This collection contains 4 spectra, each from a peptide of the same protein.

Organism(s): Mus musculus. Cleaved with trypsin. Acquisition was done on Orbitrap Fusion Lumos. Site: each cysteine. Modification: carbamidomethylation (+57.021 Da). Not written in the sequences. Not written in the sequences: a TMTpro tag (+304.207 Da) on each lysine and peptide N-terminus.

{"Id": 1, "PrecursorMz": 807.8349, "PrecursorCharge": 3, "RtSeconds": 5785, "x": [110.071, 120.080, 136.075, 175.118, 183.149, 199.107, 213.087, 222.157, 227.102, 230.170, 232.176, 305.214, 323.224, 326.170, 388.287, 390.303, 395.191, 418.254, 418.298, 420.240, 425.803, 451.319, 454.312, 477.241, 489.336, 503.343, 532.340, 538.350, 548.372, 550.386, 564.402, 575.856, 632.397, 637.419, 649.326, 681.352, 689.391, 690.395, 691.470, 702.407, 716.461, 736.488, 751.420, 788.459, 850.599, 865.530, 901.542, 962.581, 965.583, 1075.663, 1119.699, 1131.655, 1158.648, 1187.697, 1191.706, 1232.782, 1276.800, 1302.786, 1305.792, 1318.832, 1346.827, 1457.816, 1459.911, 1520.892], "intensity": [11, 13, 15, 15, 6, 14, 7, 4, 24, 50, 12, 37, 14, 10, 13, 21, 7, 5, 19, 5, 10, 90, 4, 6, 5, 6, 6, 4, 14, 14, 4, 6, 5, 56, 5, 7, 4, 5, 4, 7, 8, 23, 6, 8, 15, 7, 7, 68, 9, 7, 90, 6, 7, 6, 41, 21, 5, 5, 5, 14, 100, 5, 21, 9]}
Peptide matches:
1. LKGPDINLPEVSVK - 0.99
Peak labels:
199.107 → int PE-CO
213.087 → int PD
227.102 → int PE
305.214 → tag ion
326.170 → int PDI
390.303 → a1
418.298 → b1
425.803 → b2^2
451.319 → y1
454.312 → b3^2
550.386 → y2
637.419 → y3
702.407 → int KGPD
736.488 → y4
850.599 → b2
865.530 → y5
962.581 → y6
1075.663 → y7
1119.699 → b5
1232.782 → b6
1302.786 → y9
1318.832 → a7
1346.827 → b7
1459.911 → b8

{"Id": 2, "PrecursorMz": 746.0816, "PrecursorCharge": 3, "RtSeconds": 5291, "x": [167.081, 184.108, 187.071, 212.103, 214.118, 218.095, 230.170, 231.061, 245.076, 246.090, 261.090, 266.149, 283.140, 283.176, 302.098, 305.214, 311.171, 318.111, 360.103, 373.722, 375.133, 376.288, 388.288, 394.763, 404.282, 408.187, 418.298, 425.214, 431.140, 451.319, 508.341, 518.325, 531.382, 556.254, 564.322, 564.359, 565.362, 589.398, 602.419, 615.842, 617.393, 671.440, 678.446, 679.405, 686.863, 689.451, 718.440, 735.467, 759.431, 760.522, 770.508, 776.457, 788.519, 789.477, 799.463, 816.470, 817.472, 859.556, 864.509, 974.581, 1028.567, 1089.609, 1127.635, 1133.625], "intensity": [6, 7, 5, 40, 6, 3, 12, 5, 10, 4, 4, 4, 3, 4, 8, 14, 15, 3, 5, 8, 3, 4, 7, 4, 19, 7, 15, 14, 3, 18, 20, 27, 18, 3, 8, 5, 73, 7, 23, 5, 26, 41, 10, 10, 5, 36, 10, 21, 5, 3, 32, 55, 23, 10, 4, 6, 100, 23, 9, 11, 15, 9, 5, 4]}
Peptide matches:
1. VNVEAPNVNMEGLGGK - 0.99
Peak labels:
283.140 → int APN
305.214 → tag ion
311.171 → int PNV
318.111 → int MEG
375.133 → int NME
376.288 → a1
404.282 → b1
425.214 → int PNVN
451.319 → y1
508.341 → y2
518.325 → b2
556.254 → int PNVNM
565.362 → y3
589.398 → a3
617.393 → b3
678.446 → y4
718.440 → y5-NH3
735.467 → y5
789.477 → a5
799.463 → b5-H2O
817.472 → b5
864.509 → y6
1028.567 → b7
1127.635 → b8

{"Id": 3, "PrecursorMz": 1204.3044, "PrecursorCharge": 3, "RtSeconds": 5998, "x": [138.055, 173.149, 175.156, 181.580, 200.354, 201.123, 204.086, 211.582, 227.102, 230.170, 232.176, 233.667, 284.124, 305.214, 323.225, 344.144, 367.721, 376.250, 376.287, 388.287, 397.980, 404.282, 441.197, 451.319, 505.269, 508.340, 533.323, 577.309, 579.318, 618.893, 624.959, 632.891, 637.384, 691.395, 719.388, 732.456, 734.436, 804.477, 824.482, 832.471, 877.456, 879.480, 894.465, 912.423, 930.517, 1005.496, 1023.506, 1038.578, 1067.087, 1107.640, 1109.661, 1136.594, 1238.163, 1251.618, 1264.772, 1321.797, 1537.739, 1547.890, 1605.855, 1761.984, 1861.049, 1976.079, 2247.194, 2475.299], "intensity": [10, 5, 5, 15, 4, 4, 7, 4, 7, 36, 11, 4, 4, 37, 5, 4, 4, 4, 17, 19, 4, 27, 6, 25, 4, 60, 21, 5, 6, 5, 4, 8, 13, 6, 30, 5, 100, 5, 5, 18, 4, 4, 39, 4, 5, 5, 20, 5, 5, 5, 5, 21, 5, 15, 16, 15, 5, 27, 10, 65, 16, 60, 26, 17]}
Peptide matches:
1. VEGELKGPEVDVDVGDIDIECPEGK - 0.99
Peak labels:
227.102 → int PE
284.124 → int GPE
305.214 → tag ion
344.144 → int EVD
367.721 → y4^2
376.287 → a1
404.282 → b1
441.197 → int PEVD
451.319 → y1
508.340 → y2
533.323 → b2
632.891 → b6^2
637.384 → y3
691.395 → a4
719.388 → b4
732.456 → int GELK
734.436 → y4
804.477 → a5
832.471 → b5
894.465 → y5
1005.496 → y6-H2O
1023.506 → y6
1136.594 → y7
1238.163 → b18^2
1251.618 → y8
1264.772 → b6
1321.797 → b7
1547.890 → b9
1761.984 → b11
1861.049 → b12
1976.079 → b13
2247.194 → b16
2475.299 → b18

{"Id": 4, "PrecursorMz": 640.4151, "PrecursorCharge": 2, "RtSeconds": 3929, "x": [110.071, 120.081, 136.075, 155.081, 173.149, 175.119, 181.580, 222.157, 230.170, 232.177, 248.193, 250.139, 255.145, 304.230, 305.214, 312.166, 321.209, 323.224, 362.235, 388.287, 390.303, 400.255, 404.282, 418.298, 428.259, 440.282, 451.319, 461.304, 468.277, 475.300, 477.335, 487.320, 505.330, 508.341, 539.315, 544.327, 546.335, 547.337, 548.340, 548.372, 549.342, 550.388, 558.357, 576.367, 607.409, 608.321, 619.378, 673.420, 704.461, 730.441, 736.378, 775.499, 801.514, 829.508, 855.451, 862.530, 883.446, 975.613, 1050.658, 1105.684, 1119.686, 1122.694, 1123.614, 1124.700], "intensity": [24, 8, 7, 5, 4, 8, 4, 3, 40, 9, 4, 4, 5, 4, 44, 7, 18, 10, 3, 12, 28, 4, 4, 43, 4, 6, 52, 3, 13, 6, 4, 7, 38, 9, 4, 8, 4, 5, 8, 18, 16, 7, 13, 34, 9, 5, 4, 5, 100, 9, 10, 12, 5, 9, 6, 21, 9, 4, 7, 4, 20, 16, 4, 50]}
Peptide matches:
1. ISAPGVK - 0.99
Peak labels:
155.081 → int PG
305.214 → tag ion
390.303 → a1
418.298 → b1
451.319 → y1
477.335 → a2
487.320 → b2-H2O
505.330 → b2
548.372 → a3
550.388 → y2
558.357 → b3-H2O
576.367 → b3
607.409 → y3
673.420 → b4
704.461 → y4
730.441 → b5
775.499 → y5
801.514 → a6
829.508 → b6
862.530 → y6

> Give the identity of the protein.
AHNAK nucleoprotein (Ahnak, E9Q616).